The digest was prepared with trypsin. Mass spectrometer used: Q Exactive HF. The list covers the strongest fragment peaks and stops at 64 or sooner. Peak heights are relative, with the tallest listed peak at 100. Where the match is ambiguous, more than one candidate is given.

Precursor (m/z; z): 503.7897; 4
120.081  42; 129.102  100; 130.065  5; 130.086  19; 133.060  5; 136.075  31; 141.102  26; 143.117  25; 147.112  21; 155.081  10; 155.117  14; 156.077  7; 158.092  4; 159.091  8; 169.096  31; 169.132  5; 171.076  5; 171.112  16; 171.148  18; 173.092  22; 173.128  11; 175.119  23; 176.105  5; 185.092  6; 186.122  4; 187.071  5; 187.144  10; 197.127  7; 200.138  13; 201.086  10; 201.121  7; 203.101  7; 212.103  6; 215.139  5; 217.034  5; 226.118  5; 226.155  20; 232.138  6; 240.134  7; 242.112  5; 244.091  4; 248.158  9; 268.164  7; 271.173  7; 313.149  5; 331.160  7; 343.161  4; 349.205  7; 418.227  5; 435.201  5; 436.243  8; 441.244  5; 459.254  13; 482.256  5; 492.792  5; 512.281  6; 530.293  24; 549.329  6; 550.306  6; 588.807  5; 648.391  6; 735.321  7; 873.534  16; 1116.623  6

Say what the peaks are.
147.112  y1
248.158  y2
349.205  y3
436.243  y4
549.329  y5
648.391  y6
873.534  y8
1116.623  y10
200.138  b2
459.254  b5
530.293  b6
129.102  y1-H2O
130.086  y1-NH3
418.227  y4-H2O
492.792  y9-NH3++
550.306  y10-NH3++
441.244  b5-H2O
512.281  b6-H2O
240.134  AAP internal
268.164  PAV internal
331.160  ASTA internal
343.161  VDQ internal
482.256  PAVVD internal

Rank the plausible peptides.
KASTAAPAVVDQPKVLSTTK - 99%

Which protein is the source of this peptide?
Histone H1 (IFM46972_01954, A0A8H3N7C8, Aspergillus udagawae), residues 202 to 221 (other genes whose proteins hold it: 5).

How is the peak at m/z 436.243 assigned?
Identity of m/z 436.243: y4 - the last 4 residues (STTK), charge 1+.

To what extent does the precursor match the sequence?
Using the theoretical m/z of 503.7901, one obtains an error of -0.8 ppm.